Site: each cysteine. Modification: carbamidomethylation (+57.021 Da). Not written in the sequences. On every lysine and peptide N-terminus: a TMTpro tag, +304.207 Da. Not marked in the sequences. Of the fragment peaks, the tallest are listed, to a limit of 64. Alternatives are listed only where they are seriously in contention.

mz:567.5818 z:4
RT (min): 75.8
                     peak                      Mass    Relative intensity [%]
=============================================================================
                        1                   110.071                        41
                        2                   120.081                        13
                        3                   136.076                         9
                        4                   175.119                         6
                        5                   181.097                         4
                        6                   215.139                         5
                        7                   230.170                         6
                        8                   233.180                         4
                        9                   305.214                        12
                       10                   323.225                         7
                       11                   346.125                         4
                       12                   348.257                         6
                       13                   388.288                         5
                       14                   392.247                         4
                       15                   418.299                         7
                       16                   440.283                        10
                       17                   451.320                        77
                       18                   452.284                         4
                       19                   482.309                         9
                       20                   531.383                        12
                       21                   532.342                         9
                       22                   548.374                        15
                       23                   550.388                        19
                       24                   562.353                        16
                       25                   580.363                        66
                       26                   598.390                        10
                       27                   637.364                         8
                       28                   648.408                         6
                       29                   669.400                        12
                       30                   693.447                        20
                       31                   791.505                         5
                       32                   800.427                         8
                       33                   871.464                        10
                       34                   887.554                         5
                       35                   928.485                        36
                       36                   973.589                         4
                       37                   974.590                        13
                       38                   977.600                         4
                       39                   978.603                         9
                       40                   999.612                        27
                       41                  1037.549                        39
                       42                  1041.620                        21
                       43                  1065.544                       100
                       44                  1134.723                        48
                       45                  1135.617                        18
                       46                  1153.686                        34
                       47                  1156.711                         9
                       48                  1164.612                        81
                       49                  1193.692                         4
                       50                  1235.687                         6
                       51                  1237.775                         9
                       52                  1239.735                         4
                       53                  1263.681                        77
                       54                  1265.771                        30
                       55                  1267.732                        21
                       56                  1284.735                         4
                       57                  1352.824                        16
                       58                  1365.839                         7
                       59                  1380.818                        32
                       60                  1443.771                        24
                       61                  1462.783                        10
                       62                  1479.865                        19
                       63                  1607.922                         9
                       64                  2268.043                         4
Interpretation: FGQYAGHVVPTILEK (very high)
Molecular formula: C94[13C]14H169N21[15N]4O27 | Precursor mass error: +0.4 ppm | Backbone bonds with an ion: 11 of 14 | Observed mass: 2266.298 Da
Ion assignments: y1 (451.320); y2 (580.363); y3 (693.447); b1 (452.284); b3 (637.364); b4 (800.427); b5 (871.464); b6 (928.485); b7 (1065.544); b8 (1164.612); b9 (1263.681); y2-H2O (562.353); b11-H2O (1443.771); a7 (1037.549); a9 (1235.687); internal TI (215.139); H immonium (110.071); F immonium (120.081); Y immonium (136.076); cleaved tag (305.214)

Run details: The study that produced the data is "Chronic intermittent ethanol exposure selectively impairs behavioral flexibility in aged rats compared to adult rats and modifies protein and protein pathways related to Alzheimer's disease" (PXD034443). Origin (species): Rattus norvegicus. Sample conditions: material: hippocampus; time: aged (70 weeks old at start); tmt mix: ethanol gavage and water gavage rats; fraction: 14. Protease for the digest: trypsin. Measurements were performed with Q Exactive HF as the instrument.